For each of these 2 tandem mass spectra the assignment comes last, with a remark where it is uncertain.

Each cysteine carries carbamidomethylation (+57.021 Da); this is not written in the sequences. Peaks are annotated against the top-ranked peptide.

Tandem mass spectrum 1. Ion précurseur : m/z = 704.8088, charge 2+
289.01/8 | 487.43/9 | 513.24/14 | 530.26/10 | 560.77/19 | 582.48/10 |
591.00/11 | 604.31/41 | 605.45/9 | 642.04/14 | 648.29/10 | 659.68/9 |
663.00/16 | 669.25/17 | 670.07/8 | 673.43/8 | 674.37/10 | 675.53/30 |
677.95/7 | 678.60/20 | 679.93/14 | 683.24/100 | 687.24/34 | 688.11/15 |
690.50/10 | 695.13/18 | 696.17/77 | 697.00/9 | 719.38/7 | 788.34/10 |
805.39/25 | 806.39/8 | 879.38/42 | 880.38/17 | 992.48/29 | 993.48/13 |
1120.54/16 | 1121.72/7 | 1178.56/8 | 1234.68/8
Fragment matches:
- y4, 604.31
- y5 +D, 719.38
- y6 +C, 879.38
- y7 +I, 992.48
- y8 +K, 1120.54
- b2 +CQ, 289.01
- b4 +KI, 530.26
- b6 +CD, 805.39
- b9 +QWD, 1234.68
- b4-NH3, 513.24
- b6-NH3, 788.34
- parent-H2O++, 696.17
- y4 M+1, 605.45
- b6 M+1, 806.39
- y6 M+1, 880.38
- y7 M+1, 993.48
- y8 M+1, 1121.72
Top candidate: CQKICDQWDR [near certain, 99%]
Modifications: only the fixed ones; Chemical formula: C57H89N19O19S2; Mass error: +0.5 ppm; Protein match: Alpha-actinin-2 (Actn2, Q9JI91); Species: Mus musculus; Precursor neutral mass: 1407.603 Da

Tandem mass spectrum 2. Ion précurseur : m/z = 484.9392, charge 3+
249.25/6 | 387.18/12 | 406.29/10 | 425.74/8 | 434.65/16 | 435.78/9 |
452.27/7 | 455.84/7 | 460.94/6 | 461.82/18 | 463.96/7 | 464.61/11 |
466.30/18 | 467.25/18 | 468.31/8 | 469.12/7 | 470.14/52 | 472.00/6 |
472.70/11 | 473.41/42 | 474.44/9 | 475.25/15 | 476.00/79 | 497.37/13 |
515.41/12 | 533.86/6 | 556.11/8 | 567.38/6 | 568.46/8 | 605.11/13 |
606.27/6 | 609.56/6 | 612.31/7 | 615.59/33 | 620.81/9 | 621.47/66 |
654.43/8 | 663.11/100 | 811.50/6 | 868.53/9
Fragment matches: no ion series assigned
Top candidate: not identified
Precursor neutral mass: 1451.796 Da

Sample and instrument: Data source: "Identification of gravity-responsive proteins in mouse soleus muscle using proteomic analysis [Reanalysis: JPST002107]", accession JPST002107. The material is from Mus musculus. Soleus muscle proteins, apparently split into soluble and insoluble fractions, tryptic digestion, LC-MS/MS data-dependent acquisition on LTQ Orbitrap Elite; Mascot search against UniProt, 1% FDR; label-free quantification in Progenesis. The digest was prepared with trypsin. Mass spectrometer: LTQ Orbitrap Elite. Fragmentation method: CID. Expect fragment mass errors of up to 0.5 m/z.